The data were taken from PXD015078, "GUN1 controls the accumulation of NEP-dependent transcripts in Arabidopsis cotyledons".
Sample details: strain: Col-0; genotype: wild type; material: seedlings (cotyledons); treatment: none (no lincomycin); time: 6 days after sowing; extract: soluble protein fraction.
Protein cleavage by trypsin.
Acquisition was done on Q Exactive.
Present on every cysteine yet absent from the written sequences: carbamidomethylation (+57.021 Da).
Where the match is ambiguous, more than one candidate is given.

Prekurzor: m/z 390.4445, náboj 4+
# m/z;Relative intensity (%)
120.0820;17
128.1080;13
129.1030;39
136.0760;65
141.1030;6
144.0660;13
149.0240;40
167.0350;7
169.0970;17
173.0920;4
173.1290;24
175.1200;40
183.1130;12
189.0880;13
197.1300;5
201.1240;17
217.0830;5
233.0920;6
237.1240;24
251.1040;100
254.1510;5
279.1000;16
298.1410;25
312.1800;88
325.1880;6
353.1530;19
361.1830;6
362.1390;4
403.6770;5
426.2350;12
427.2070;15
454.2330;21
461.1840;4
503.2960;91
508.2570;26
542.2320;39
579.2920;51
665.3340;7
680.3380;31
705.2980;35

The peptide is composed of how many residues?
It has 13 residues.

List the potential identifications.
VKPAEIDTYDDHR
Probability: 99%
Other contenders: none found

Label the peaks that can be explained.
  136.08 Imm-Y
  175.12 y1
  254.15 b5-H2O^2
  298.14 internal PAE
  312.18 y2
  353.15 y5^2
  403.68 y6^2
  426.24 internal KPAE
  427.21 y3
  542.23 y4
  705.30 y5

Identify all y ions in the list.
y1, y2, y3, y4, y5 and y6.